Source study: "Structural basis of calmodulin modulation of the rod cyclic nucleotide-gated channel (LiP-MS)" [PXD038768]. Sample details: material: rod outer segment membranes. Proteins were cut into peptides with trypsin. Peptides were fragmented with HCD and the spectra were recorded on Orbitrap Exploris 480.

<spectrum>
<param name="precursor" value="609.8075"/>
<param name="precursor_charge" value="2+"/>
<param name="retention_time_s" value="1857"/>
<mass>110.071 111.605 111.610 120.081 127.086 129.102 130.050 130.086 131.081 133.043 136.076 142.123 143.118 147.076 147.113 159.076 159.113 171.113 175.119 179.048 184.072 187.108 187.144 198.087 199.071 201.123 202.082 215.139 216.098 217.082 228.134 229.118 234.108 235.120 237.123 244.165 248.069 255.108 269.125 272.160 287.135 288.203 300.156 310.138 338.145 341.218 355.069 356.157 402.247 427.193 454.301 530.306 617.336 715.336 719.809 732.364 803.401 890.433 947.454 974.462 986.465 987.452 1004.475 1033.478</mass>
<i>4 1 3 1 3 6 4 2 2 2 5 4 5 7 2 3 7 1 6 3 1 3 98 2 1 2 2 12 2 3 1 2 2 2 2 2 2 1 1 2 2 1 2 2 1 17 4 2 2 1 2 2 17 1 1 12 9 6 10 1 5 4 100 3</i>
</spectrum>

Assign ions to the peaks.
y1 +R at 175.119, y2 +L at 288.203, y3 +N at 402.247, y4 +Q at 530.306, y5 +S at 617.336, y6 +D at 732.364, y7 +A at 803.401, y8 +S at 890.433, y9 +G at 947.454, y10 +G at 1004.475, b2 +TI at 215.139, b3 +G at 272.160, y6-NH3 at 715.336, y10-H2O at 986.465, y10-NH3 at 987.452, a2 at 187.144, a3 at 244.165, int(SA-CO) at 131.081, int(IG-CO) at 143.118, int(SA) at 159.076, int(IG) at 171.113, int(GGS-H2O) at 184.072, int(SQ-H2O) at 198.087, int(GGS) at 202.082, int(SQ) at 216.098, int(NL) at 228.134

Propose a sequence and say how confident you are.
TIGGSADSQNLR (confident, 99%)

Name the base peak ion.
The peak at m/z 1004.475 is the ion y10, which here means the last 10 residues (GGSADSQNLR), charge 1+.

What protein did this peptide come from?
Regulator of G-protein signaling 9-binding protein (RGS9BP, Q8MJG0), residues 26 to 37.

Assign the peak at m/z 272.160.
mz=272.160; ion=b3; description=the first 3 residues (TIG), charge 1+